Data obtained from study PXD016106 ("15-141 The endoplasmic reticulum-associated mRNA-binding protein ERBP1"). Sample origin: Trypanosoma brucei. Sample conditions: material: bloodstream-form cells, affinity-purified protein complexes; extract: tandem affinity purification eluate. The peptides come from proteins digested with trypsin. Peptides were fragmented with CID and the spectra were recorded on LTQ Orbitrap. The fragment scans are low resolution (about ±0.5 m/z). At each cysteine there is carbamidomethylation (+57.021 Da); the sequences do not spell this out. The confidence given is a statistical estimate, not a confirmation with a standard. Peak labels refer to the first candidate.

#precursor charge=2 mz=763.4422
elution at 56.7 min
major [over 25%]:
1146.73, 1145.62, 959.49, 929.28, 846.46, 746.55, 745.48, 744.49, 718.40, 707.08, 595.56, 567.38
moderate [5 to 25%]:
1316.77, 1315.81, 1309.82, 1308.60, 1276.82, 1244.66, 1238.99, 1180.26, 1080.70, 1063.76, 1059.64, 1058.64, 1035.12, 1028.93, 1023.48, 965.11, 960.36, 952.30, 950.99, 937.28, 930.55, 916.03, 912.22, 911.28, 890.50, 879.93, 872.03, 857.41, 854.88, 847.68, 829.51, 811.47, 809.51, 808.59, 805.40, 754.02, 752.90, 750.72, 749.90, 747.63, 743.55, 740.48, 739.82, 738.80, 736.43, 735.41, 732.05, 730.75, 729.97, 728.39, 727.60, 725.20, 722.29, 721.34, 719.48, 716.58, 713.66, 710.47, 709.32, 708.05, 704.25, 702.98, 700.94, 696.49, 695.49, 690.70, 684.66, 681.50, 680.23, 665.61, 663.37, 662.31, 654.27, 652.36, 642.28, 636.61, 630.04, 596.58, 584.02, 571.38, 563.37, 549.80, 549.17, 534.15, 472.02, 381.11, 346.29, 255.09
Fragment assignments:
mz,ion
346.29,y4
718.40,y7 +CVL
846.46,y8 +Q
959.49,y9 +I
1058.64,y10 +V
1145.62,y11 +S
1244.66,y12 +V
1315.81,y13 +A
707.08,y14(2+) +P
381.11,b4
567.38,b6 +SV
719.48,y7+i
960.36,y9+i
1146.73,y11+i
1316.77,y13+i
Rank 1: LPAVSVIQCVLGAAK (99%)
Chemical formula: C68H120N18O19S; Intensity explained: 23%; Observed mass: 1524.870 Da; Order not shown by the fragments: C9-L11, G12-K15